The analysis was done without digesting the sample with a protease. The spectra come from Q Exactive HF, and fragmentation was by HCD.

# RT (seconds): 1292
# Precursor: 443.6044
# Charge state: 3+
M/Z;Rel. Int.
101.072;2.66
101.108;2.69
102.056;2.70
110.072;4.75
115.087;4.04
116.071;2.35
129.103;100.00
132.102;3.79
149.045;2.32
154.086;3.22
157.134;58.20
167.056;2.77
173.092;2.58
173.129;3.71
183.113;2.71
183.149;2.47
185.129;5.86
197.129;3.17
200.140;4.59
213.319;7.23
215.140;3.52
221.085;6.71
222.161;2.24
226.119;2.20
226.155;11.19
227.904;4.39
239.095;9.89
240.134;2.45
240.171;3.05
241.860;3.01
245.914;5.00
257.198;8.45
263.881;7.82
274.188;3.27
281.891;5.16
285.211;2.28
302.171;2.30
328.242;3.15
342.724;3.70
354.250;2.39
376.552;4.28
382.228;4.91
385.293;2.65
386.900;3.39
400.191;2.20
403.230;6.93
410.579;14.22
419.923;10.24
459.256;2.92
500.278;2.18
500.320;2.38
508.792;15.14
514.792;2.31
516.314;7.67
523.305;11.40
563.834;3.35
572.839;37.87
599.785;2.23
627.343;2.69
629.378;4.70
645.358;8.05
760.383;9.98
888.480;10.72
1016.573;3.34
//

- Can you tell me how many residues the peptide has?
  Length: 11 residues.

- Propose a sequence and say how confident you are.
  AIKKKDELERV, probability 0.99

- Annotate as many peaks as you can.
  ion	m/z
y2	274.188
y3	403.230
y4	516.314
y5	645.358
y6	760.383
y7	888.480
y8	1016.573
y8++	508.792
y9++	572.839
y9+++	382.228
y10++	629.378
y10+++	419.923
b2	185.129
b5++	285.211
b6++	342.724
y5-H2O	627.343
y8-NH3++	500.278
y9-H2O++	563.834
a2	157.134
internal KKK	385.293
internal KKKD	500.320
immonium K	101.108
immonium E	102.056